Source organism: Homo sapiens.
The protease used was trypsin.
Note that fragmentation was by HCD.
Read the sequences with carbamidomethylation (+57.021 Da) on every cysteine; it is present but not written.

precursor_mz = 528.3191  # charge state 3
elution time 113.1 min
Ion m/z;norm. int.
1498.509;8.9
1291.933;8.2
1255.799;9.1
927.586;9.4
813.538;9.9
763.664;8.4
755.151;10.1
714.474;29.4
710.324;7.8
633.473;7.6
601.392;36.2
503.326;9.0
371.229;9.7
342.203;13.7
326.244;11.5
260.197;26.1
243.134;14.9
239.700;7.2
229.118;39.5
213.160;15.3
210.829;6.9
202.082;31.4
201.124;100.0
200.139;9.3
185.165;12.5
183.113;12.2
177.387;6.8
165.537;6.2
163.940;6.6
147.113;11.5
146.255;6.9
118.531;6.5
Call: DLISNINVIVLELK - 0.99
Formula: C72H127N17O22 | Bond coverage: 8 of 13 | Protein: Interleukin-2 (IL2, P60568) | Location: 104-117 | Organism: Homo sapiens | Measured neutral mass: 1581.935 Da
Fragment annotation: 147.113 [y1], 260.197 [y2], 601.392 [y5], 714.474 [y6], 813.538 [y7], 927.586 [y8], 229.118 [b2], 342.203 [b3], 371.229 [y3-H2O], 201.124 [a2], 185.165 [internal-VI-CO], 202.082 [internal-SN], 213.160 [internal-VI], 243.134 [internal-LE], 326.244 [internal-IVL]